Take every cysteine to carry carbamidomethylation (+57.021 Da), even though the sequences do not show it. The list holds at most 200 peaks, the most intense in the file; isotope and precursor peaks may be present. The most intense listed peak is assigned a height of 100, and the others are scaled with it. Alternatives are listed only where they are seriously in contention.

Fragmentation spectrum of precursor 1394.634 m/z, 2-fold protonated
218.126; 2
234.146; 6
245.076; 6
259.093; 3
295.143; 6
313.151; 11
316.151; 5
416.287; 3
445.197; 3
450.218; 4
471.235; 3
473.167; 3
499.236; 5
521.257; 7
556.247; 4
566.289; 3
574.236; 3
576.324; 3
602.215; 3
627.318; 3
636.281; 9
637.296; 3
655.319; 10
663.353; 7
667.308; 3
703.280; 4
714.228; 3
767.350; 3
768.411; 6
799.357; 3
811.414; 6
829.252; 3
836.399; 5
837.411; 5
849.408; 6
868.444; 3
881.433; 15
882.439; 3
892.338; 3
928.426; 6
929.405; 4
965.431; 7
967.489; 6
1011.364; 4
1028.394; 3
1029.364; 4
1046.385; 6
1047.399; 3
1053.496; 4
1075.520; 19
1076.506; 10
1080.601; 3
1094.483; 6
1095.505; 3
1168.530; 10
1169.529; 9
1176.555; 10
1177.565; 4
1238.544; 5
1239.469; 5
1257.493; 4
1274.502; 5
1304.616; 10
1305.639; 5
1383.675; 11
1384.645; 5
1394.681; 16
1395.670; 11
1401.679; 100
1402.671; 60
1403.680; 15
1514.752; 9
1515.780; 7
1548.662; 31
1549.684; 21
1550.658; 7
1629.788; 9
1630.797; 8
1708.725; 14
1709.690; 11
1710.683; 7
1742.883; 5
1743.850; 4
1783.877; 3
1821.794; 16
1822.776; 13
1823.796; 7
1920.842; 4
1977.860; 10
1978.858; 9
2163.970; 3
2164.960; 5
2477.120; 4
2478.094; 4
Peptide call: ALQPSQWGVLCPCDTPEGESCGLVK
Confidence: 0.90
Modified residues: only the fixed ones
Molecular formula: C118H186N32O40S3
Theoretical neutral mass: 2787.2666 Da
Bond coverage: 13 of 24
Order not shown by the fragments: A1-Q3, P4-Q6, P12-D14, P16-E17, G18-E19, G22-K25
Marked peaks: 295.143: int QPS-18 | 313.151: int QPS | 416.287: y4 | 471.235: int QWGV | 499.236: int PSQW | 576.324: y5 | 637.296: y12-18^2 | 655.319: int PSQWGV | 663.353: y6 | 811.414: b7 | 849.408: y8 | 868.444: b8 | 967.489: b9 | 1075.520: y10 | 1080.601: b10 | 1176.555: y11 | 1177.565: y11 isotope | 1238.544: y22^2 | 1548.662: y14 | 1708.725: y15 | 1821.794: y16 | 1920.842: y17 | 1977.860: y18 | 1978.858: y18 isotope | 2163.970: y19 | 2164.960: y19 isotope

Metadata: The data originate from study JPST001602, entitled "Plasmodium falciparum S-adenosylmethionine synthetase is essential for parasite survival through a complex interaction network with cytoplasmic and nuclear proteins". Sample conditions: organism: Plasmodium falciparum; strain: NF54; extract: streptavidin pull-down of biotinylated proteins; method: nanoLC-MS/MS Orbitrap Exploris 480 DDA positive mode. Proteins were subjected to digestion with trypsin. The peptide ions were fragmented by HCD.